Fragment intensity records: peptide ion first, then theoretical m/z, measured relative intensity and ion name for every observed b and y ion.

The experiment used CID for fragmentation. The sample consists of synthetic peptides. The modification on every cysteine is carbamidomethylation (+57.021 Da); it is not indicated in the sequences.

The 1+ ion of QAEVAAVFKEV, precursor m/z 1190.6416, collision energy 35
375.224 <4%> y3
428.214 <4%> b4
499.251 <3%> b5
522.292 <19%> y4
570.288 <18%> b6
621.361 <15%> y5
669.357 <35%> b7
692.398 <15%> y6
763.435 <17%> y7
816.425 <30%> b8
862.503 <18%> y8
944.520 <17%> b9
991.546 <11%> y9
1062.583 <2%> y10
1073.563 <100%> b10

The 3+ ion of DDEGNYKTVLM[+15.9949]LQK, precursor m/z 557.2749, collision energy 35
231.061 <17%> b2
324.691 <6%> y5^2
360.104 <8%> b3
374.225 <3%> y6^2
388.255 <3%> y3
411.667 <3%> b7^2
417.125 <1%> b4
424.749 <3%> y7^2
462.191 <4%> b8^2
488.797 <4%> y8^2
511.725 <14%> b9^2
531.168 <6%> b5
535.291 <10%> y4
568.267 <2%> b10^2
570.328 <7%> y9^2
627.350 <3%> y10^2
641.785 <2%> b11^2
648.375 <49%> y5
655.860 <69%> y11^2
694.231 <4%> b6
698.327 <4%> b12^2
720.382 <100%> y12^2
747.443 <5%> y6
762.356 <10%> b13^2
777.895 <3%> y13^2
822.326 <3%> b7
848.491 <6%> y7
923.374 <4%> b8
1022.443 <2%> b9

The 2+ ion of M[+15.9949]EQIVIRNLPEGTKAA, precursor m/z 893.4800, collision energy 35
277.085 <1%> b2
289.187 <3%> y3
390.235 <2%> y4
405.144 <9%> b3
447.256 <9%> y5
500.766 <1%> b8^2
518.228 <7%> b4
557.308 <2%> b9^2
576.299 <1%> y6
585.336 <1%> y11^2
617.296 <6%> b5
634.870 <1%> y12^2
670.356 <1%> b11^2
673.352 <55%> y7
691.412 <2%> y13^2
698.866 <1%> b12^2
730.380 <4%> b6
749.390 <5%> b13^2
755.441 <14%> y14^2
786.436 <6%> y8
813.438 <4%> b14^2
819.962 <2%> y15^2
848.956 <44%> b15^2
900.479 <3%> y9
1000.524 <8%> b8
1056.580 <20%> y10
1113.609 <100%> b9
1169.664 <18%> y11
1210.661 <2%> b10
1268.732 <14%> y12
1339.704 <20%> b11
1381.816 <5%> y13
1396.725 <6%> b12
1497.773 <12%> b13
1509.875 <1%> y14

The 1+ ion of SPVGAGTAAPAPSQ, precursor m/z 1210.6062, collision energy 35
412.219 <1%> b5
469.241 <1%> b6
499.251 <60%> y5
570.288 <52%> y6
641.325 <21%> y7
712.362 <77%> b9
742.373 <5%> y8
799.394 <13%> y9
809.415 <5%> b10
870.432 <6%> y10
880.452 <100%> b11
927.453 <30%> y11
977.505 <4%> b12
1026.521 <10%> y12
1064.537 <33%> b13
1123.574 <2%> y13

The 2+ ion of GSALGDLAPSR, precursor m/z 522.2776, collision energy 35
175.119 <2%> y1
216.098 <6%> b3
262.151 <2%> y2
329.182 <20%> b4
358.190 <3%> y7^2
359.204 <100%> y3
386.203 <8%> b5
414.732 <9%> y8^2
430.241 <67%> y4
450.251 <12%> y9^2
493.767 <2%> y10^2
501.230 <14%> b6
543.325 <20%> y5
614.314 <45%> b7
658.352 <23%> y6
685.352 <70%> b8
715.373 <81%> y7
782.404 <2%> b9
828.457 <9%> y8
869.436 <1%> b10
899.495 <1%> y9

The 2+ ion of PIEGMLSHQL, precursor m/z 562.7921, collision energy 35
211.144 <24%> b2
260.160 <7%> y2
340.187 <20%> b3
397.219 <17%> y3
433.215 <7%> b8^2
457.724 <3%> y8^2
484.251 <40%> y4
497.245 <100%> b9^2
514.266 <3%> y9^2
528.249 <18%> b5
597.336 <27%> y5
641.333 <17%> b6
728.365 <11%> b7
785.397 <30%> y7
865.424 <19%> b8
914.440 <80%> y8
993.482 <3%> b9
1027.524 <11%> y9

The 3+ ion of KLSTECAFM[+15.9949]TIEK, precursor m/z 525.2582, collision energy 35
215.637 <5%> b4^2
242.186 <6%> b2
276.155 <13%> y2
280.158 <5%> b5^2
319.165 <6%> y5^2
329.218 <5%> b3
360.173 <24%> b6^2
389.239 <8%> y3
392.699 <50%> y6^2
395.692 <58%> b7^2
428.218 <30%> y7^2
430.266 <8%> b4
469.226 <36%> b8^2
490.287 <36%> y4
508.233 <57%> y8^2
542.744 <24%> b9^2
559.309 <29%> b5
572.754 <4%> y9^2
593.268 <10%> b10^2
623.278 <11%> y10^2
637.323 <71%> y5
649.810 <30%> b11^2
666.794 <29%> y11^2
714.331 <100%> b12^2
719.339 <27%> b6
723.336 <8%> y12^2
784.391 <92%> y6
790.376 <42%> b7
855.428 <32%> y7
937.445 <4%> b8
1015.459 <2%> y8